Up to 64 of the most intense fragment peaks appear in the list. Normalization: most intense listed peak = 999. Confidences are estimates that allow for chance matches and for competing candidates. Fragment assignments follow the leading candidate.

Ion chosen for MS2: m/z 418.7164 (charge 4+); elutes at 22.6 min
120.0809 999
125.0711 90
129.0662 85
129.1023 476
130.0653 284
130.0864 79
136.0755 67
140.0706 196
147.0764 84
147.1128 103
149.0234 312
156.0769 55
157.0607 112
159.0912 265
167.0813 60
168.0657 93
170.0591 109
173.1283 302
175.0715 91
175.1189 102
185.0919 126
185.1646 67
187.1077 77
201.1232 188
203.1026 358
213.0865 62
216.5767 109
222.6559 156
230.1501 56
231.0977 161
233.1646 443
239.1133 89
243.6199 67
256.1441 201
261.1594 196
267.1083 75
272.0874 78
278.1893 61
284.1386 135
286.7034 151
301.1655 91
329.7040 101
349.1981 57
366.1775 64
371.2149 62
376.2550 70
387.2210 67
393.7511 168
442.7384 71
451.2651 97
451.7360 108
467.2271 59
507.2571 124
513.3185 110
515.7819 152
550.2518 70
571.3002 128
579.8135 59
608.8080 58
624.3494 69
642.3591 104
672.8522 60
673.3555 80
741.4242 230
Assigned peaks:
147.1128  y1
286.7034  y4^2
393.7511  y6^2
451.2651  y7^2
515.7819  y8^2
579.8135  y9^2
672.8522  y10^2
231.0977  b2
129.1023  y1-H2O
130.0864  y1-NH3
278.1893  y4-NH3^2
571.3002  y9-NH3^2
213.0865  b2-H2O
203.1026  a2
159.0912  Imm-W
673.3555  y10^2 13C
Proposed sequence: TEPWQEDVDRRLK
Estimated probability: 99%
Modified residues: none
Theoretical neutral mass: 1670.8376 Da
Mass error: -0.7 ppm
Explained intensity: 27%
Backbone bonds with an ion: 8 of 12

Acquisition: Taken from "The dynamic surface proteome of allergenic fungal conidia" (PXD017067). The protease here was trypsin. The mass spectrometer was Q Exactive.